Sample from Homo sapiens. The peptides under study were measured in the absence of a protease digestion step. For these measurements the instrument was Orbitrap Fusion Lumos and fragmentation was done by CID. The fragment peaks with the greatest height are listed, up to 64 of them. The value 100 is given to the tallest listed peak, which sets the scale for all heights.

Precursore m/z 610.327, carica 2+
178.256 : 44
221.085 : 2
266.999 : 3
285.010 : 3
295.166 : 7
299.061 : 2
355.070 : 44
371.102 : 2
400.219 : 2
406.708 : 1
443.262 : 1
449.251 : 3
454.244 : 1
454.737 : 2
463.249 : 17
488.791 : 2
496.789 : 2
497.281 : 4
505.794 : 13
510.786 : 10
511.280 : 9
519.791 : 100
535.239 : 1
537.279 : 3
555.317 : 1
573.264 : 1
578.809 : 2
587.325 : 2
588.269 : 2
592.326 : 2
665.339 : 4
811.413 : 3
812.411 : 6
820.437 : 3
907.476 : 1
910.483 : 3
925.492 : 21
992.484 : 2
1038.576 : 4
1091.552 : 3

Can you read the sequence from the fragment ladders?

Precursor m/z 610.327 at 2+ works out to 1218.639 Da neutral mass.

y series from the C-terminal end, starting value H2O + H+ (19.018):
y2 295.166: +276.148 = a gap that fits L/I + Y (order open)
y4 555.317: +260.151 = a gap that fits F + L/I (order open)
y6 820.437: +265.120 = a gap that fits H + Q (order open)
y8 992.484: +172.047 = a gap that fits D + G (order open)
y9 1091.552: +99.068 = V
Step from the final y ion to the whole peptide (MH+): 128.09 = K

The b-ion series, read from the N-terminus, with a start of 1.007 (one proton):
b? 400.219: +399.212 = residues left unassigned
b? 537.279: +137.060 = H
b? 665.339: +128.060 = Q
b? 812.411: +147.072 = F
b? 925.492: +113.081 = L/I
b? 1038.576: +113.084 = L/I
Step from the final b ion to the whole peptide (MH+ - H2O): 163.06 = Y

Reading, N- to C-terminus: KV[172.047]HQFLLY (unresolved stretches are given as masses). Mass does not tell L from I, so L stands for either.

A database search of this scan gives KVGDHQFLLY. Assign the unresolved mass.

Gap 172.047 -> GD (172.048)
Peptide mass: 1218.640 Da (calculated).

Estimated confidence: 99%
Labelled peaks:
* 519.79 = b9++
* 925.49 = b8
* 463.25 = b8++
* 510.79 = b9-H2O++
* 511.28 = b9-NH3++
* 295.17 = y2
* 812.41 = b7
* 1038.58 = b9
* 665.34 = b6
* 820.44 = y6
* 537.28 = b5
* 1091.55 = y9
* 400.22 = b4
* 454.74 = b8-NH3++
* 992.48 = y8
* 454.24 = b8-H2O++
* 555.32 = y4
* 406.71 = b7++
* 907.48 = b8-H2O